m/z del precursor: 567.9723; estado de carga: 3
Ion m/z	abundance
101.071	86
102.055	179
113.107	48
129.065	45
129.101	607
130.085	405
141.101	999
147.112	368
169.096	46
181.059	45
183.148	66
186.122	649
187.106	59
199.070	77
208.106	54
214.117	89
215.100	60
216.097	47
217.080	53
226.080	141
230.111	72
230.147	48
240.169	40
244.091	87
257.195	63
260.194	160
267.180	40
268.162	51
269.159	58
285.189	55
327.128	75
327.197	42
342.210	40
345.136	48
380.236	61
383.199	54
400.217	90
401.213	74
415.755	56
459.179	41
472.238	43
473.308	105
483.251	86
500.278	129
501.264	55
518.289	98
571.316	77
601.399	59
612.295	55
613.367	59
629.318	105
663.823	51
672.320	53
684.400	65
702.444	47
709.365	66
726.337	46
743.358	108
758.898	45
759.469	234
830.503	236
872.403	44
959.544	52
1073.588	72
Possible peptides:
1) [Carbamidomethyl]-KVDTQNEAGTKNVIK [fair]
2) K[Carbamidomethyl]VDTQNEAGTKNVIK [speculative]
Source protein: Small ribosomal subunit protein uS19 (rpsS, Q9L0D6)
Location: 18-32
Species: Streptomyces coelicolor
Annotated peaks, taking the likeliest candidate: 101.071 = Imm-Q, 102.055 = Imm-E, 129.065 = int(AG), 129.101 = y1-H2O, 130.085 = y1-NH3, 147.112 = y1, 186.122 = b1, 187.106 = int(VD-CO), 199.070 = int(DT-H2O), 214.117 = int(NV), 215.100 = int(VD), 216.097 = int(NE-CO), 217.080 = int(DT), 226.080 = int(NE-H2O), 230.111 = int(TQ), 230.147 = int(TK), 244.091 = int(NE), 257.195 = a2, 260.194 = y2, 267.180 = b2-H2O, 268.162 = b2-NH3, 285.189 = b2, 327.128 = int(DTQ-H2O), 327.197 = int(NVI), 342.210 = int(KNV), 345.136 = int(DTQ), 380.236 = y7 2+, 400.217 = b3, 401.213 = int(GTKN), 415.755 = y8 2+, 459.179 = int(DTQN), 473.308 = y4, 483.251 = b4-H2O, 501.264 = b4, 601.399 = y5, 612.295 = b5-NH3, 629.318 = b5, 672.320 = b12 2+, 702.444 = y6, 709.365 = y13 2+, 726.337 = b6-NH3, 743.358 = b6, 758.898 = y14 2+, 759.469 = y7, 830.503 = y8, 872.403 = b7, 959.544 = y9, 1073.588 = y10

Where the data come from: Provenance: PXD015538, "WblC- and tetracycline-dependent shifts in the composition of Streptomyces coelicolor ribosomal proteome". Organism: Streptomyces coelicolor A3(2). Peptides were produced with trypsin as the protease. Mass spectrometer: Q Exactive. Fragmentation method: HCD.